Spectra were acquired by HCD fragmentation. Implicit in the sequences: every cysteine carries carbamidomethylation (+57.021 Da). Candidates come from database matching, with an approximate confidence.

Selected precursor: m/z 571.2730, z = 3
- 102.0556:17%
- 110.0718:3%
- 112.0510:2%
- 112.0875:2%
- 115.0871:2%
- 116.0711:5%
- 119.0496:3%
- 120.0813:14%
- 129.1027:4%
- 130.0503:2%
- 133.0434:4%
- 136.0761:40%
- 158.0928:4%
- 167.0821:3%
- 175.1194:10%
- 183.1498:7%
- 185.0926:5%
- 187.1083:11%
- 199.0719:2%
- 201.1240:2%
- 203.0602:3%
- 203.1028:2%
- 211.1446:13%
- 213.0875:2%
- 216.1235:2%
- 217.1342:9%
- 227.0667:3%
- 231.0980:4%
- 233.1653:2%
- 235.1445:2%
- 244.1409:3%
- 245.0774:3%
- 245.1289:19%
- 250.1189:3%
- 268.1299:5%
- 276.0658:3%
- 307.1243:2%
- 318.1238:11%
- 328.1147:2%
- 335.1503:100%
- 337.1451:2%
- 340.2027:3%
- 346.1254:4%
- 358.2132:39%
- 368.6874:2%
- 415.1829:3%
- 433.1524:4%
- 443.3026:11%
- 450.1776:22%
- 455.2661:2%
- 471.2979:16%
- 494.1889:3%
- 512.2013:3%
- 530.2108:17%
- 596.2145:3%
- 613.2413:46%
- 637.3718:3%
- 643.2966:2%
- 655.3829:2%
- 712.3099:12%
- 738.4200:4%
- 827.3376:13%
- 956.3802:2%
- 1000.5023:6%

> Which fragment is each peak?
y1 +R at 175.1194, y2 +C at 335.1503, y3 +D at 450.1776, y4 +Y at 613.2413, y4++ at 307.1243, y5 +V at 712.3099, y6 +D at 827.3376, y7 +E at 956.3802, b2 +LP at 211.1446, b3 +F at 358.2132, b4 +L at 471.2979, b6 +PS at 655.3829, b9 +TED at 1000.5023, y1-NH3 at 158.0928, y2-NH3 at 318.1238, y3-NH3 at 433.1524, y4-NH3 at 596.2145, b3-H2O at 340.2027, b6-H2O at 637.3718, b7-H2O at 738.4200, a2 at 183.1498, a4 at 443.3026, int PS-H2O at 167.0821, int PS at 185.0926, int TE-CO at 203.1028, int TE-H2O at 213.0875, int PF-CO at 217.1342, int ED-H2O at 227.0667, int TE at 231.0980, int ED at 245.0774, int PF at 245.1289, int DC at 276.0658, int TED-H2O at 328.1147, int TED at 346.1254, int PSTE at 415.1829, int PFLP at 455.2661, int PSTED at 530.2108, E immonium at 102.0556, R-NH3 immonium at 112.0875, F immonium at 120.0813, C(cam) immonium at 133.0434, Y immonium at 136.0761

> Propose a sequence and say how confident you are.
LPFLPSTEDVYDCR
Probability: 99%
Not ruled out: -

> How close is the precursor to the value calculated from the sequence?
Theory gives m/z 571.2714; the error is then +2.8 ppm.

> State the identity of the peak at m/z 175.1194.
Ion: y1. m/z: 175.1194. Corresponds to the last residue (R), charge 1+.